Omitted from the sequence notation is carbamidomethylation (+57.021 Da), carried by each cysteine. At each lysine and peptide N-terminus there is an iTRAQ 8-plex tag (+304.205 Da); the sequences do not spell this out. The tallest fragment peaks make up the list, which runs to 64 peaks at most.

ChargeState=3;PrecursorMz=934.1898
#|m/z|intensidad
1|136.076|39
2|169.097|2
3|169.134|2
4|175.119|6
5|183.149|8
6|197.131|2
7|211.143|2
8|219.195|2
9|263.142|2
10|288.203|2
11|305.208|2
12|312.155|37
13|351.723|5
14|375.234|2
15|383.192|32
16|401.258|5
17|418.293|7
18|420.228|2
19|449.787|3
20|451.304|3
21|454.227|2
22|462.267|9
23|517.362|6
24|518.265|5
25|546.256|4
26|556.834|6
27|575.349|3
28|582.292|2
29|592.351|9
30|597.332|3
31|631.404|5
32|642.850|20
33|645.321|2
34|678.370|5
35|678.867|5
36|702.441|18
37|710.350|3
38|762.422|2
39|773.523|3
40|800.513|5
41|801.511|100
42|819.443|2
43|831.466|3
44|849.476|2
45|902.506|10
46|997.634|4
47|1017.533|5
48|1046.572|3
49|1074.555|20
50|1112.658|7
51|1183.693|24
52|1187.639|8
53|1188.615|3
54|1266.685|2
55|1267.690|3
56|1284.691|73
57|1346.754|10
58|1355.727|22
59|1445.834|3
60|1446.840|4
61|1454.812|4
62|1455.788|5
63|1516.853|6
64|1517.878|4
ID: IVNAVPVDAYVAPLGDAQQISSLR
Assignment confidence: 99%
Not ruled out: none found
Formula: C118[13C]7H206N33[15N]O38
Intensity explained: 87%
Bonds covered: 21 of 23
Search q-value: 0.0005
Protein: Alanine--tRNA ligase (PTTT1_LOCUS14719, A0A8J9T9Q1)
Protein positions: 486-509
Taxon: Phaeodactylum tricornutum
Measured neutral mass: 2799.548 Da
Stretches of unproven order: P6-V7
Annotated peaks:
m/z 175.12: y_1
m/z 288.20: y_2
m/z 375.23: y_3
m/z 462.27: y_4
m/z 575.35: y_5
m/z 831.47: y_7
m/z 902.51: y_8
m/z 1017.53: y_9
m/z 1074.56: y_10
m/z 1187.64: y_11
m/z 1284.69: y_12
m/z 642.85: y_12²⁺
m/z 1355.73: y_13
m/z 678.37: y_13²⁺
m/z 1454.81: y_14
m/z 418.29: b_1
m/z 517.36: b_2
m/z 631.40: b_3
m/z 702.44: b_4
m/z 801.51: b_5
m/z 997.63: b_7
m/z 1112.66: b_8
m/z 1183.69: b_9
m/z 1346.75: b_10
m/z 1445.83: b_11
m/z 1516.85: b_12
m/z 1266.69: y_12-H2O
m/z 773.52: a_5
m/z 169.10: AP internal
m/z 183.15: PL-CO internal
m/z 211.14: PL internal
m/z 312.16: PVD internal
m/z 383.19: PVDA internal
m/z 454.23: PLGDA internal
m/z 546.26: PVDAY internal
m/z 582.29: PLGDAQ internal
m/z 645.32: PVDAYV internal
m/z 136.08: immonium Y
m/z 678.87: y_13²⁺ iso1
m/z 1267.69: y_12-H2O iso1
m/z 1446.84: b_11 iso1

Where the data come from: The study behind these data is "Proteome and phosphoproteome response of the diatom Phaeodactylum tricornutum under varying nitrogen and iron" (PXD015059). organism=Phaeodactylum tricornutum. Sample conditions: material: cells. Cleaved with trypsin. Acquired on LTQ Orbitrap Velos.